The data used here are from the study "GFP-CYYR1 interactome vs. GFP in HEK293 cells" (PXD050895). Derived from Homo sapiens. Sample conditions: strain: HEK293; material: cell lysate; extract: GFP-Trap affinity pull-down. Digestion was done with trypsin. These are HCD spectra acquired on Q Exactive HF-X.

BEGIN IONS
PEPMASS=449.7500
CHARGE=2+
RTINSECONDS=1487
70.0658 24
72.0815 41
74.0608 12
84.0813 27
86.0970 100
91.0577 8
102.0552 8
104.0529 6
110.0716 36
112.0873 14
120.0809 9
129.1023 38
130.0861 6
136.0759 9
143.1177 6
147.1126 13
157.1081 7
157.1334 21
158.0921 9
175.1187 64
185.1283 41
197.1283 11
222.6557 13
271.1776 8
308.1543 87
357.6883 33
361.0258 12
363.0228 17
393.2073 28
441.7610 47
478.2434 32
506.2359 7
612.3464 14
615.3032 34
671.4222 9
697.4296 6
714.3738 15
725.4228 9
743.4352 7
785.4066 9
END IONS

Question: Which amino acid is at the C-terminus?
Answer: Arginine, written R.

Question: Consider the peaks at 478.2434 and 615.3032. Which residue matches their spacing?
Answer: The residue matching the gap of 137.0598 is histidine (H), residue mass 137.0589.

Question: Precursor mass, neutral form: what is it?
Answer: The value is 897.485 Da, the product of (m/z − 1.00728) and 2.

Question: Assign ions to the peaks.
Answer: 175.1187 [y1 +R], 478.2434 [y4 +CTV], 615.3032 [y5 +H], 308.1543 [y5++], 714.3738 [y6 +V], 357.6883 [y6++], 785.4066 [y7 +A], 393.2073 [y7++], 185.1283 [b2 +IA], 157.1081 [y1-H2O], 158.0921 [y1-NH3], 157.1334 [a2], 72.0815 [imm V], 74.0608 [imm T], 86.0970 [imm L/I], 110.0716 [imm H], 112.0873 [imm R-NH3]

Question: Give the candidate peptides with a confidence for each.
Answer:
  IAVHCTVR	very strong